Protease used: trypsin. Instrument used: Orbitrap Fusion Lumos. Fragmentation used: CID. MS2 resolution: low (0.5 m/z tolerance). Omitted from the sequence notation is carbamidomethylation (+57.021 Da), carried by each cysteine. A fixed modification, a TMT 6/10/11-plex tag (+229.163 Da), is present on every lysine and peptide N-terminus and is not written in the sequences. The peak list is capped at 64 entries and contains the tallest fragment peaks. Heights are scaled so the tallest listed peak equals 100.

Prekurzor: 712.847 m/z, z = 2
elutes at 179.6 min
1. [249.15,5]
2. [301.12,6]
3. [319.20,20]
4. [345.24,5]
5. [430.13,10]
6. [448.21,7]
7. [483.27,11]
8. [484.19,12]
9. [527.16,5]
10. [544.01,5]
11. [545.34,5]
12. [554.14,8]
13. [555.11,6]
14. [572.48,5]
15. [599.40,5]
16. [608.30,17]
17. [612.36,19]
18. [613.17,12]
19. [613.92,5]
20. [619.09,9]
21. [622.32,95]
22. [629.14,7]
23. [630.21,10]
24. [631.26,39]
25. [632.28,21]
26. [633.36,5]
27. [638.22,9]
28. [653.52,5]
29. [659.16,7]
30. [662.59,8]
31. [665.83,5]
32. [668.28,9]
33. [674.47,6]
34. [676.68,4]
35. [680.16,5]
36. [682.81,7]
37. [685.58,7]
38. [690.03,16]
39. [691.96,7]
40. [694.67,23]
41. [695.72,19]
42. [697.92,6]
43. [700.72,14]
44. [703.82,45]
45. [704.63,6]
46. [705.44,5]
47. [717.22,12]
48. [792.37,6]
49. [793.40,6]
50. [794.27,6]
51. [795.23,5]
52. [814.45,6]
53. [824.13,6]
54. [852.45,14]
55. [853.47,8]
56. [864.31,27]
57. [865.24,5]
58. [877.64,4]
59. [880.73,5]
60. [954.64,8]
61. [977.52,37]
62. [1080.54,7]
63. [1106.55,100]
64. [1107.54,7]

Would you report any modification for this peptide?
No modification to report.

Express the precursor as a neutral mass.
Neutral mass = 2 × (m/z − 1.00728) = 1423.679 Da.

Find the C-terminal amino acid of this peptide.
That is tyrosine (Y).

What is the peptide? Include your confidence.
  DSLGDFIEHY (confident)

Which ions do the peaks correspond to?
301.12 -> y2-18, 319.20 -> y2, 345.24 -> b1, 430.13 -> y3-18, 448.21 -> y3, 527.16 -> b3-18, 545.34 -> b3, 622.32 -> b9^2+, 703.82 -> p-18^2+, 717.22 -> b5, 864.31 -> b6, 865.24 -> b6 M+1, 977.52 -> b7, 1080.54 -> y9, 1106.55 -> b8, 1107.54 -> b8 M+1

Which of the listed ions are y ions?
y2, y3 and y9.

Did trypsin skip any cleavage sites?
There are none.

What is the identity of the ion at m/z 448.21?
What appears at m/z 448.21 is y3, namely the last 3 residues (EHY), charge 1+.